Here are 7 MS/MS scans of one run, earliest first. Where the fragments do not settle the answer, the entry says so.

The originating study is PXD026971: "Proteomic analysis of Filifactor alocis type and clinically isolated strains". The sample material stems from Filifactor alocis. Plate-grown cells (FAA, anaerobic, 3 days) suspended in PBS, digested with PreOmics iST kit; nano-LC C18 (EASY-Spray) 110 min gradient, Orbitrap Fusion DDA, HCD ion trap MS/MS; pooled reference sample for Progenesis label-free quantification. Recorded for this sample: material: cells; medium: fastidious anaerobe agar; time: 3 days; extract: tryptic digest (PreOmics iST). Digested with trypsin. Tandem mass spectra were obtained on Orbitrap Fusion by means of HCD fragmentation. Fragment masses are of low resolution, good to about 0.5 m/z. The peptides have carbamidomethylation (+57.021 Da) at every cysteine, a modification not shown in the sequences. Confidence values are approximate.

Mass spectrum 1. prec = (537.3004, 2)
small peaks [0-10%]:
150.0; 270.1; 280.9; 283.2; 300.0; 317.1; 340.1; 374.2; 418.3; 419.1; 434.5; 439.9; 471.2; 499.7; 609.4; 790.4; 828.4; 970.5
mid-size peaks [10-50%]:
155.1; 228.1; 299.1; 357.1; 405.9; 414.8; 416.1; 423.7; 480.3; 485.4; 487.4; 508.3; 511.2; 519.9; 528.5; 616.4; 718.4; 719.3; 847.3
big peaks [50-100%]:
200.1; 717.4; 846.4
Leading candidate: NLETELARK, 0.95
Precursor mass error: -1.3 ppm | Share of listed intensity explained: 65% | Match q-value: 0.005
Ion assignments:
m/z 200.1: a2+
m/z 846.4: y7+
m/z 717.4: y6+
m/z 228.1: b2+
m/z 718.4: y6+ M+1
m/z 528.5: parent-H2O++
m/z 847.3: y7+ M+1
m/z 480.3: y8++
m/z 487.4: y4+
m/z 357.1: b3+
m/z 423.7: y7++
m/z 414.8: y7-H2O++
m/z 616.4: y5+
m/z 828.4: y7-H2O+
m/z 374.2: y3+
m/z 340.1: b3-NH3+

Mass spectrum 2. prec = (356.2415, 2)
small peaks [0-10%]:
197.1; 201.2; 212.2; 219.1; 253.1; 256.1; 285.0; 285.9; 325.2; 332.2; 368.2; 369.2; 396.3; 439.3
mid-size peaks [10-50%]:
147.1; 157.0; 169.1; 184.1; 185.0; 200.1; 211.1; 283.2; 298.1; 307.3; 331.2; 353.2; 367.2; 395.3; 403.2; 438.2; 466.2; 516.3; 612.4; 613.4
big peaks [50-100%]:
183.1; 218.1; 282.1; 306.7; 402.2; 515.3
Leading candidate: VPLAIAK, 0.95
Precursor mass error: -0.9 ppm | Share of listed intensity explained: 58% | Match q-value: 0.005
Ion assignments:
m/z 306.7: y6++
m/z 282.1: a3+
m/z 402.2: y4+
m/z 515.3: y5+
m/z 218.1: y2+
m/z 612.4: y6+
m/z 147.1: y1+
m/z 331.2: y3+
m/z 169.1: a2+
m/z 516.3: y5+ M+1
m/z 403.2: y4+ M+1
m/z 353.2: a4+
m/z 200.1: y2-H2O+
m/z 197.1: b2+

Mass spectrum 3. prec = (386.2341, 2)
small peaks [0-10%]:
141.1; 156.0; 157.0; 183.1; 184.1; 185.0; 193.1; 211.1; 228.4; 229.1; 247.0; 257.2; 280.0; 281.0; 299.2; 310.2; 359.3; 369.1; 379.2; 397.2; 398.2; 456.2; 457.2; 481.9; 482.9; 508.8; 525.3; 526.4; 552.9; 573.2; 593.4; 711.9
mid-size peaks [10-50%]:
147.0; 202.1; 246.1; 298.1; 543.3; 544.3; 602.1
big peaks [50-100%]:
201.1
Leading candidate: DISPLVK, 0.85
Precursor mass error: -0.2 ppm | Share of listed intensity explained: 58% | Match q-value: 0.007
Ion assignments:
m/z 201.1: a2+
m/z 543.3: y5+
m/z 298.1: b3-H2O+
m/z 246.1: y2+
m/z 544.3: y5+ M+1
m/z 147.0: y1+
m/z 456.2: y4+
m/z 211.1: b2-H2O+
m/z 359.3: y3+
m/z 525.3: y5-H2O+
m/z 457.2: y4+ M+1

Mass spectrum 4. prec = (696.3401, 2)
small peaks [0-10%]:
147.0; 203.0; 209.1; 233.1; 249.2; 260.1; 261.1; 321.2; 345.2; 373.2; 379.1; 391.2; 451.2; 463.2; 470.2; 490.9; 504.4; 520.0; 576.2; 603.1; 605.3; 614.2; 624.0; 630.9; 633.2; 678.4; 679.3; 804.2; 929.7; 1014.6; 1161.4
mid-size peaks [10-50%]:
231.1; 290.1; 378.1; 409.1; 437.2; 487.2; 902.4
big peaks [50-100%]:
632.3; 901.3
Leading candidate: TEFIPSTEPTNR, 0.55
Ion assignments:
m/z 901.3: y8+
m/z 378.1: b3+
m/z 902.4: y8+ M+1
m/z 231.1: b2+
m/z 487.2: y4+
m/z 451.2: y8++
m/z 373.2: y3-NH3+
m/z 379.1: b3+ M+1
m/z 1161.4: y10+
m/z 203.0: a2+
m/z 463.2: a4+
m/z 804.2: y7+
m/z 470.2: y4-NH3+
m/z 1014.6: y9+

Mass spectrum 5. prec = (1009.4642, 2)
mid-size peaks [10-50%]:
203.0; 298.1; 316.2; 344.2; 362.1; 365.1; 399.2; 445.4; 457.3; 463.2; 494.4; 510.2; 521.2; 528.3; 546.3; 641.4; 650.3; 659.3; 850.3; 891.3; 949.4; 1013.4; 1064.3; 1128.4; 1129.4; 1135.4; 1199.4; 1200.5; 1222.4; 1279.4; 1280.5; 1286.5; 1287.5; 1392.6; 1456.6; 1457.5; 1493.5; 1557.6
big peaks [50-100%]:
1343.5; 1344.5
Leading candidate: unidentified

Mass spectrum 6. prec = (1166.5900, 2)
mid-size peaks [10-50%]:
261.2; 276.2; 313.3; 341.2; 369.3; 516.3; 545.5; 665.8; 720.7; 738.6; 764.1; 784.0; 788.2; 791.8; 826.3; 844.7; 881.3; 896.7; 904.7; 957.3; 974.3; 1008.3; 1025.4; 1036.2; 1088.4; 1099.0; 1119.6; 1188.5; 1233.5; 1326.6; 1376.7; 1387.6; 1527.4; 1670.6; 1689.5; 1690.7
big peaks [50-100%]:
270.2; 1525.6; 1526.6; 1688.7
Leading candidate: VGLVFQYPEYQLFEETIEK, 0.90
Precursor mass error: -0.9 ppm | Share of listed intensity explained: 48% | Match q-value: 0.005
Ion assignments:
m/z 1525.6: y12+
m/z 270.2: b3+
m/z 1526.6: y12+ M+1
m/z 1688.7: y13+
m/z 1689.5: y13+ M+1
m/z 369.3: b4+
m/z 1008.3: y8+
m/z 844.7: y13++
m/z 516.3: b5+
m/z 341.2: a4+
m/z 904.7: b8+
m/z 1088.4: y17++
m/z 276.2: y2+
m/z 1119.6: y9-NH3+

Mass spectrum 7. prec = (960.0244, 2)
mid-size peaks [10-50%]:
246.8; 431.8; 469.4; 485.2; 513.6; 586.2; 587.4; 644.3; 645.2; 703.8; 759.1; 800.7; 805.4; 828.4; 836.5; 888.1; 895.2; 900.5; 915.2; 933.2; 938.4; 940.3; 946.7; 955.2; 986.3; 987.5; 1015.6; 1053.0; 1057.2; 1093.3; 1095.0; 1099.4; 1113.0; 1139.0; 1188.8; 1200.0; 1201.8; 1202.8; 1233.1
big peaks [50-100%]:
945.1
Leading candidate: unassigned